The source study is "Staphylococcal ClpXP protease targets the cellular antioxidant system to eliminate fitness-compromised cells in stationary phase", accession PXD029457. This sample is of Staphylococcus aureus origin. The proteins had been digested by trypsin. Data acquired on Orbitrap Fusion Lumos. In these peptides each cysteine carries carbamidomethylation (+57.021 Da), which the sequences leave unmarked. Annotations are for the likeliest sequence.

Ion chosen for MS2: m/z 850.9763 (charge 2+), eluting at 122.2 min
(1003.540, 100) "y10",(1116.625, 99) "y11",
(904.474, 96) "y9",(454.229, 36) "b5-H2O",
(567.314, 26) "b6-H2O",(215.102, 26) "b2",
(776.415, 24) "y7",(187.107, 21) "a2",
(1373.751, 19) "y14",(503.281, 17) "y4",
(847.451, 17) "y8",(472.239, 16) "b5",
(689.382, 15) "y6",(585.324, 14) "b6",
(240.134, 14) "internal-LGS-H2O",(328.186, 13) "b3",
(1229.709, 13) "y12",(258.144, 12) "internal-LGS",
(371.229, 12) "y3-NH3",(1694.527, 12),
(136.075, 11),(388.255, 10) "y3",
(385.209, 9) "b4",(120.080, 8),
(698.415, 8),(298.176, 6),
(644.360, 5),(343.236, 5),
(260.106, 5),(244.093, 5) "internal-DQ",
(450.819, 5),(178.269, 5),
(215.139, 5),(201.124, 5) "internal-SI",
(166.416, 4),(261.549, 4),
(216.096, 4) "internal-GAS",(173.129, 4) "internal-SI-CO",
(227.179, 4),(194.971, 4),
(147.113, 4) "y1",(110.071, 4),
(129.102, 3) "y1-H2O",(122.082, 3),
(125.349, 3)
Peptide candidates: {"DVLGSIIVGASSVDQLK": 0.99}
Precursor mass error: +1.4 ppm; Explained intensity: 86%; Cleavages seen: 13 of 16; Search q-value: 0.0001; Neutral mass: 1699.938 Da; Termini: one end was not made by the enzyme